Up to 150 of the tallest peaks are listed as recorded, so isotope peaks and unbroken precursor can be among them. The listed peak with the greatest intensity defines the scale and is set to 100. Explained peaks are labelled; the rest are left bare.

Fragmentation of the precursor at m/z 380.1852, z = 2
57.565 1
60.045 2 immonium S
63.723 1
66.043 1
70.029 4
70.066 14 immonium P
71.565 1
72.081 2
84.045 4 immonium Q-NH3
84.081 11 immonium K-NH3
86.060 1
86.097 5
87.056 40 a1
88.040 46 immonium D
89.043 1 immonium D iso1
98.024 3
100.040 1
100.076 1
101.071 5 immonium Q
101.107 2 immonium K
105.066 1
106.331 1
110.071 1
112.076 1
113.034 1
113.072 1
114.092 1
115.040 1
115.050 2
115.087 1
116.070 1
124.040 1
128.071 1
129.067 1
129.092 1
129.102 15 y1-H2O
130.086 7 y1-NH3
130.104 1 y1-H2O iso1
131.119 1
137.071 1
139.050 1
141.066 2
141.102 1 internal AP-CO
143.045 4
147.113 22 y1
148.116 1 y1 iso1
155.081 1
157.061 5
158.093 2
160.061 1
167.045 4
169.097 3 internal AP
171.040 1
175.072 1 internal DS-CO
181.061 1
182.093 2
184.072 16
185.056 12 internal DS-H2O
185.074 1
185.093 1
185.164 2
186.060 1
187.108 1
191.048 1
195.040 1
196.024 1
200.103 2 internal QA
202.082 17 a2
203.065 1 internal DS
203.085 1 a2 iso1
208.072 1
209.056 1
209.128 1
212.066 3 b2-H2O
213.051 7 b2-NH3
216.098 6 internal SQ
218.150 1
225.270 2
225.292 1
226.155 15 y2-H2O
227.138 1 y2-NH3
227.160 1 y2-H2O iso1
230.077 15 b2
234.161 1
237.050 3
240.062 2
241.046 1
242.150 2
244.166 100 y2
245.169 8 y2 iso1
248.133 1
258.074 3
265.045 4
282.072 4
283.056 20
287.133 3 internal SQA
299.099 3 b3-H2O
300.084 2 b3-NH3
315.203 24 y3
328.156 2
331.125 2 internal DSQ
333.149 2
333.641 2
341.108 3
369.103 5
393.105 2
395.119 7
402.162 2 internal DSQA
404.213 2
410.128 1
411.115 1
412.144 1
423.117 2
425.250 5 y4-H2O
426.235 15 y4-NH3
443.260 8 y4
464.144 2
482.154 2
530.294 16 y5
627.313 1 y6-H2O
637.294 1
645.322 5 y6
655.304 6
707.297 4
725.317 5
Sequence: NDSQAPK - almost certain
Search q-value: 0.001; Protein match: Immunoglobulin G-binding protein A (spa, P38507); Location: 86-92; Protein's organism: Staphylococcus aureus; Measured neutral mass: 758.356 Da; Order taken from the database: none

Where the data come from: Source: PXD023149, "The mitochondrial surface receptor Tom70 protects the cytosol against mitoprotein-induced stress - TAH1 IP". The sample was taken from Saccharomyces cerevisiae. Conditions of this sample: material: cell lysate; extract: GFP-Trap immunoprecipitate. Proteins were proteolysed with trypsin. Instrument for these spectra: Q Exactive HF. Charge deconvolution was applied to those fragments whose charge was readable.